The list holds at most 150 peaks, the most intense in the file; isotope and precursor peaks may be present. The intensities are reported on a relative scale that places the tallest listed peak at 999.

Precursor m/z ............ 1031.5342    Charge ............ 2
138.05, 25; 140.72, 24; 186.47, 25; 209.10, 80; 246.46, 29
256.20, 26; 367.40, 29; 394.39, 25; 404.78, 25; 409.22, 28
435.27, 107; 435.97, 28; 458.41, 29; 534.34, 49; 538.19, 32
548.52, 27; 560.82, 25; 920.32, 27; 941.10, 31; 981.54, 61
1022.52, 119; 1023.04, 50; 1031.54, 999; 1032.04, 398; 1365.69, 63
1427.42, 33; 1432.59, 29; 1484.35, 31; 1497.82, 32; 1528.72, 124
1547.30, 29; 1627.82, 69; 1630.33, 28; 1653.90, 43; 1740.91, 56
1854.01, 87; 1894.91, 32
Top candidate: HALIVYDDLSK(succ)QAVAYR - good, 90%
PTMs: succinylation on K11; Mass error: +0.4 ppm; Cleavages seen: 7 of 16; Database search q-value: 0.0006; Source protein: ATP synthase subunit alpha, mitochondrial (ATP1, P07251); Organism: Saccharomyces cerevisiae; Observed mass: 2061.054 Da; Residues the ladder does not order: H1-A2, D7-L9, S10-V14, A15-R17
Annotated peaks: b2 = 209.10, y3 = 409.22, b4 = 435.27, b5 = 534.34, y8 = 1022.52, precursor-NH3(2+) = 1023.04, precursor(2+) = 1031.54, precursor(2+) M+1 = 1032.04, y11 = 1365.69, y12 = 1528.72, y13 = 1627.82, y14 = 1740.91, y15 = 1854.01

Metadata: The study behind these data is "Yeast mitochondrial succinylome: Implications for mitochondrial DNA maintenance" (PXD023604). Taxonomy: Saccharomyces cerevisiae. The study maps lysine succinylation of proteins in purified mitochondria of Saccharomyces cerevisiae. Mitoplasts from wild type and an LSC1 deletion strain (succinyl-CoA ligase subunit) were analysed in biological triplicates, with anti-succinyllysine enrichment and a protein background aliquot. Recorded for this sample: material: mitochondria (mitoplasts); genotype: wild type; extract: anti-succinyllysine enrichment. The digest was prepared with trypsin. For these measurements the instrument was LTQ Orbitrap Elite and fragmentation was done by HCD.